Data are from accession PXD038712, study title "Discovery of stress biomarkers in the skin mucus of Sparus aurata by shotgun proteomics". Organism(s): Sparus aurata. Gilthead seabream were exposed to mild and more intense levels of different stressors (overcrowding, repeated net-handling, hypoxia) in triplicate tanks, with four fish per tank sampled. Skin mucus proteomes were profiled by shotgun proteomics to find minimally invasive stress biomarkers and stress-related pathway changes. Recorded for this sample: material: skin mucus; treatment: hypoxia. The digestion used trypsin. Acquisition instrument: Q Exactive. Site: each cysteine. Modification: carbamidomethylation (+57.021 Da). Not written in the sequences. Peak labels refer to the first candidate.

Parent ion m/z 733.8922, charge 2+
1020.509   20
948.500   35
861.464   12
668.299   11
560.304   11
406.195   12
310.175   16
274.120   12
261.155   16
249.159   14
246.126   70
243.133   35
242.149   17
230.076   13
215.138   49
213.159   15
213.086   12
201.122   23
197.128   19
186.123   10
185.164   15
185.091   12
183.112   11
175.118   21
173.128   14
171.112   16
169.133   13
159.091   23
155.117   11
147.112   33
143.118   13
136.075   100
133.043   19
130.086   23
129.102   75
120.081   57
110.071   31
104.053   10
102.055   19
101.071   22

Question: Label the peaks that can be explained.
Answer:
- 147.112: y1
- 261.155: y2
- 560.304: y5
- 861.464: y8
- 948.500: y9
- 243.133: b2
- 406.195: b3
- 129.102: y1-H2O
- 130.086: y1-NH3
- 102.055: a1
- 215.138: a2
- 136.075: Imm-Y

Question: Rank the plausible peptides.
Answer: ELYLSTSLGELNK
Confidence: secure

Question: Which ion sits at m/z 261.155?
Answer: m/z 261.155 is labelled y2, which refers to the last 2 residues (NK), charge 1+.

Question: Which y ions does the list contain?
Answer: y1, y2, y5, y8 and y9.

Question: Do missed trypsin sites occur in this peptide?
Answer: Zero missed sites.

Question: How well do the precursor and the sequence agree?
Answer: The theoretical value, m/z 733.8905, yields a relative error of +2.3 ppm.